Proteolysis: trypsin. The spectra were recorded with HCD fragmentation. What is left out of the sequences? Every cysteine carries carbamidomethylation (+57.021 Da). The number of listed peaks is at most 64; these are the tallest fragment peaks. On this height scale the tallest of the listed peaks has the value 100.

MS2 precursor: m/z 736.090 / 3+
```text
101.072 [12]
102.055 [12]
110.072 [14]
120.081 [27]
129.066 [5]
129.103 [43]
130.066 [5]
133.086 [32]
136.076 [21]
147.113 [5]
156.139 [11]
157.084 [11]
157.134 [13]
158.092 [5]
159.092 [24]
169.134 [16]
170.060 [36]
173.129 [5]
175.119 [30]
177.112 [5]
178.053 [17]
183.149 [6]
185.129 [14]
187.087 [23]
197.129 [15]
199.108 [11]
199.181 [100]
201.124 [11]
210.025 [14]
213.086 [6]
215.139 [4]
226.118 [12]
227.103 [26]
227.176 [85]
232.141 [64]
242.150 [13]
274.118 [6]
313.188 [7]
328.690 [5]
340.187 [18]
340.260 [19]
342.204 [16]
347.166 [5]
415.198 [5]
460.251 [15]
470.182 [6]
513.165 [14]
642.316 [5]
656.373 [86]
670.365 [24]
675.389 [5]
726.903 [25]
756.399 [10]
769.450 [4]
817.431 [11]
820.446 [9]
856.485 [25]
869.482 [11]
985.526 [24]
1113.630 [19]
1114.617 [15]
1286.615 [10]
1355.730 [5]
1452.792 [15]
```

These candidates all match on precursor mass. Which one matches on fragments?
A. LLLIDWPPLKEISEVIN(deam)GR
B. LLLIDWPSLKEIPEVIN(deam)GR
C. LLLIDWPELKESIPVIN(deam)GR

The peptide is LLLIDWPELKESIPVIN(deam)GR (C). How many b and y ions match? 9 for A, 9 for B and 15 for C.

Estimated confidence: 99%
Annotation: y(1) = 175.119, y(2) = 232.141, y(3) = 347.166, y(4) = 460.251, y(6) = 656.373, y(6)^2 = 328.690, y(7) = 769.450, y(8) = 856.485, y(9) = 985.526, y(10) = 1113.630, y(12) = 1355.730, y(13) = 1452.792, y(13)^2 = 726.903, b(2) = 227.176, b(3) = 340.260, y(1)-17 = 158.092, a(2) = 199.181, int PV-28 = 169.134, int SI-28 = 173.129, int PV = 197.129, int PE-28 = 199.108, int SI = 201.124, int PE = 227.103, int PEL = 340.187, int LID = 342.204, int IDW = 415.198, imm E = 102.055, imm W = 159.092